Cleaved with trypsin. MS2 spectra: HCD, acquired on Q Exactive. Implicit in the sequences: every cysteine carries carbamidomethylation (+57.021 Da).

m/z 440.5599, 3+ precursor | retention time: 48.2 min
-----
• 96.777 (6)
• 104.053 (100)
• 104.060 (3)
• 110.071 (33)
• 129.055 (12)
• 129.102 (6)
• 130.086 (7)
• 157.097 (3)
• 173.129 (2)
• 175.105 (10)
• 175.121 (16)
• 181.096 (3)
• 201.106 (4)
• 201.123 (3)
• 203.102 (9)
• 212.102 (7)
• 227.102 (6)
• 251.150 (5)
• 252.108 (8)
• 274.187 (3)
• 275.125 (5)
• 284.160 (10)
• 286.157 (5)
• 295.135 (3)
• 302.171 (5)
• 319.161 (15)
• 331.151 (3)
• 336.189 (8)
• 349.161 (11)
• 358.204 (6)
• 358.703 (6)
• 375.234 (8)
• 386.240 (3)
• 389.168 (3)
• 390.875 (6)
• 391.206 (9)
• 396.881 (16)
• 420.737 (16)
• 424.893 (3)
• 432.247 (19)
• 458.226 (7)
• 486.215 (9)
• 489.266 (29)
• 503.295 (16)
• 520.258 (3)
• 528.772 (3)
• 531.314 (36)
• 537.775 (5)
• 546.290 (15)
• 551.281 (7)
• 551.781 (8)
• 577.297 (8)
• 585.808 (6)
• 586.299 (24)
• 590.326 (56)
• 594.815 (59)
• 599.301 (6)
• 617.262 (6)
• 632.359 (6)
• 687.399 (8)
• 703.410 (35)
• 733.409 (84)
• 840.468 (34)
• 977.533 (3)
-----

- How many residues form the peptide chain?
  Number of residues: 11.

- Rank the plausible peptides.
  1) MPNHHLSQTVR (secure, 99%)

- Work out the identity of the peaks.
  immonium M (104.053), immonium H (110.071), int. LS-28 (173.129), y(1) (175.121), a(2) (201.106), int. LS (201.123), int. PN (212.102), int. HL (251.150), int. NH (252.108), y(2) (274.187), int. HH (275.125), int. PNH (349.161), y(3)-17 (358.204), y(3) (375.234), int. NHH (389.168), y(10)^3 (396.881), y(7)^2 (420.737), y(8)^2 (489.266), y(4) (503.295), y(9)-17^2 (537.775), y(9)^2 (546.290), y(10)-18^2 (585.808), y(10)-17^2 (586.299), y(5) (590.326), y(10)^2 (594.815), int. PNHHL (599.301), b(5) (617.262), y(6) (703.410), y(7) (840.468), y(8) (977.533)